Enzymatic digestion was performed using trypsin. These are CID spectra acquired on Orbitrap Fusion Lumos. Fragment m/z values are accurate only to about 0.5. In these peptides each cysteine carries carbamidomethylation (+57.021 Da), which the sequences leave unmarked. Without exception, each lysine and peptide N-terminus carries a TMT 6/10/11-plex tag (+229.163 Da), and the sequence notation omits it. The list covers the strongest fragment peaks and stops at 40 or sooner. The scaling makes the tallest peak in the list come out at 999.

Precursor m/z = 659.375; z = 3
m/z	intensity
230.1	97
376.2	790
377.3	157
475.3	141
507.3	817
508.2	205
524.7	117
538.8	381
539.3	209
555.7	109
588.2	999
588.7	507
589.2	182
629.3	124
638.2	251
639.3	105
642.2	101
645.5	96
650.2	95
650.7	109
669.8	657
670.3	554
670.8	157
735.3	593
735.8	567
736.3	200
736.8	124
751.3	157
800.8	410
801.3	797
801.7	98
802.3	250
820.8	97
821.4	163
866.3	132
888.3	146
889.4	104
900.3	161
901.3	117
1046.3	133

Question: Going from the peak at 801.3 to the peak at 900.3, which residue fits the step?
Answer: gap=99.0; residue=valine (V); residue mass=99.1

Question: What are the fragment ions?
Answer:
376.2: y1
377.3: y1 13C
507.3: y2
508.2: y2 13C
538.8: b8²⁺
555.7: y7²⁺
588.2: b9²⁺
638.2: y3
639.3: y3 13C
669.8: b10²⁺
735.3: b11²⁺
800.8: b12²⁺
801.3: y4
866.3: b6
900.3: y5
901.3: y5 13C

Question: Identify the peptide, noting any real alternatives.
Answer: TPVQPNPIVYMMK
Reliability: almost certain